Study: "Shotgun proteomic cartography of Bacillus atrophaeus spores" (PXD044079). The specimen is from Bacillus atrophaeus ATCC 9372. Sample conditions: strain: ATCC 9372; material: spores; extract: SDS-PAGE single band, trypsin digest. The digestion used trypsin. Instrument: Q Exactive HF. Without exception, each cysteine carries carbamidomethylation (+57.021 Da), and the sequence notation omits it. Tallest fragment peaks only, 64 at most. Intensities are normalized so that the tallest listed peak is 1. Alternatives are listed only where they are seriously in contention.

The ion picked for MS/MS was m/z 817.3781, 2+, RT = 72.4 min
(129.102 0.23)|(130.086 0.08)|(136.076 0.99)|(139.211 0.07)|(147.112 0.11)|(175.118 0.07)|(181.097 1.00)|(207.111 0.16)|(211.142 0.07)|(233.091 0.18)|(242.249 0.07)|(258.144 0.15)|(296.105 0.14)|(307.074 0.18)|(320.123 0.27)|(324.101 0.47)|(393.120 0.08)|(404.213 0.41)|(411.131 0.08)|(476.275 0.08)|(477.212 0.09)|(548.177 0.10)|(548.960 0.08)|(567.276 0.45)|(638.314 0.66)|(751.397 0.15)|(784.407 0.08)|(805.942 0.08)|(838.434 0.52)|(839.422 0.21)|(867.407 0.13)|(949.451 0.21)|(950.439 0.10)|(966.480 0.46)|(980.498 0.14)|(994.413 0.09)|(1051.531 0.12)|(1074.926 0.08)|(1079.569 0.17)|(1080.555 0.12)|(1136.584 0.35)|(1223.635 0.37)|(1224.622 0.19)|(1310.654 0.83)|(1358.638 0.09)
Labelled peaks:
- 129.102: y1-H2O
- 130.086: y1-NH3
- 136.076: Y immonium
- 147.112: y1
- 258.144: y2-H2O
- 296.105: a2
- 324.101: b2
- 393.120: b3-H2O
- 404.213: y4
- 411.131: b3
- 567.276: y5
- 638.314: y6
- 751.397: y7
- 838.434: y8
- 949.451: y9-NH3
- 966.480: y9
- 1079.569: y10
- 1136.584: y11
- 1223.635: y12
- 1310.654: y13
Candidate sequences:
- YCSSGLQSIAYGAEK	firm
Mods: only the fixed ones
Chemical formula: C70H108N18O25S
Intensity explained: 64%
Bond coverage: 11 of 14
Neutral mass: 1632.742 Da
Residues the ladder does not order: Y1-C2, G12-E14